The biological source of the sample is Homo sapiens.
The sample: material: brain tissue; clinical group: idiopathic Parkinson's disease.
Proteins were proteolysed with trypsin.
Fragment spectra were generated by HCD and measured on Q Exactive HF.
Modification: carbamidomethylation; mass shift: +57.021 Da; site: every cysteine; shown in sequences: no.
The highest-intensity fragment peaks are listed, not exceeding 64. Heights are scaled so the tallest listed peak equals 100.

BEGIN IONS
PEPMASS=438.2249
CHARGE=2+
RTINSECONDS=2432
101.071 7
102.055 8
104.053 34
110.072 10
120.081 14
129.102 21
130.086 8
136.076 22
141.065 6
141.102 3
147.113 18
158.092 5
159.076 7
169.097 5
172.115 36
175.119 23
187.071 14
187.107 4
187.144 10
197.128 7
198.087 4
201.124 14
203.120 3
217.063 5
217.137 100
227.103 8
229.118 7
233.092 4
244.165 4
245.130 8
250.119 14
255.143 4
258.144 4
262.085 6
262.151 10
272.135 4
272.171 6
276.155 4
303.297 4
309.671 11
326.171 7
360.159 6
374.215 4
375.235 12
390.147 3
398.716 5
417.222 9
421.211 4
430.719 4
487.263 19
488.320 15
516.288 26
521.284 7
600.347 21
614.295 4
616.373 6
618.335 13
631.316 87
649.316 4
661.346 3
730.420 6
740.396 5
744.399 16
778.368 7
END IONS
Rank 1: MIDVQNR [very strong]
Modified residues: none
Molecular formula: C35H62N12O12S
Monoisotopic mass: 874.4331 Da
Explained intensity: 45%
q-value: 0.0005
Species: Homo sapiens
Fragment annotation:
ion	m/z
imm. Q	101.071
imm. M	104.053
y1-17	158.092
y1	175.119
int. ID-28	201.124
a2	217.137
int. ID	229.118
b2	245.130
y2-17	272.135
b3	360.159
y3	417.222
y4	516.288
y5-17	614.295
y5	631.316
y6	744.399